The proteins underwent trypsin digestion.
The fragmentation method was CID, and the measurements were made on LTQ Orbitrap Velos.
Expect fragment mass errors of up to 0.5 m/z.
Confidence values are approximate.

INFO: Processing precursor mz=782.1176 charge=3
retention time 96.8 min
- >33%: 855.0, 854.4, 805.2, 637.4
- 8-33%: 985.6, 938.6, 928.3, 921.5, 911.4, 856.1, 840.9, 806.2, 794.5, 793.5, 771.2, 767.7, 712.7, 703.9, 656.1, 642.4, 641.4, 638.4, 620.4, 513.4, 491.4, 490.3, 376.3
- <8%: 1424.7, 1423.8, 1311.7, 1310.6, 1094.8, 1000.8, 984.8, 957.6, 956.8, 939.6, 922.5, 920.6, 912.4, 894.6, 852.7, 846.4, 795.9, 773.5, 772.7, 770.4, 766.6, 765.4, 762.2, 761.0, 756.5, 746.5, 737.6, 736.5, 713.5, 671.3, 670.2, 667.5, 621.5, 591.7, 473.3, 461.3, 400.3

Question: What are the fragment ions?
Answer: 376.3 [y1], 400.3 [b2], 461.3 [y6(2+)], 473.3 [y2-17], 490.3 [y2], 491.4 [y2 isotope], 513.4 [b3], 620.4 [y3-17], 621.5 [y3-17 isotope], 637.4 [y3], 638.4 [y3 isotope], 641.4 [b4], 656.1 [b10(2+)], 703.9 [y10(2+)], 712.7 [b11(2+)], 736.5 [y4], 793.5 [y5], 794.5 [y5 isotope], 805.2 [b13(2+)], 852.7 [y13(2+)], 854.4 [b14(2+)], 920.6 [b7-18], 921.5 [y6], 922.5 [y6 isotope], 928.3 [b15(2+)], 938.6 [b7], 939.6 [b7 isotope], 1310.6 [b10], 1423.8 [b11], 1424.7 [b11 isotope]

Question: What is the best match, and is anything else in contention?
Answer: [TMT6plex]-AVLQPSINEEIQGVFNK[TMT6plex] (confidence 0.99)

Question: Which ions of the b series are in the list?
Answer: b2, b3, b4, b7, b10, b11, b13, b14 and b15.

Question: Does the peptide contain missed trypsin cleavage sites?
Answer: No missed cleavages.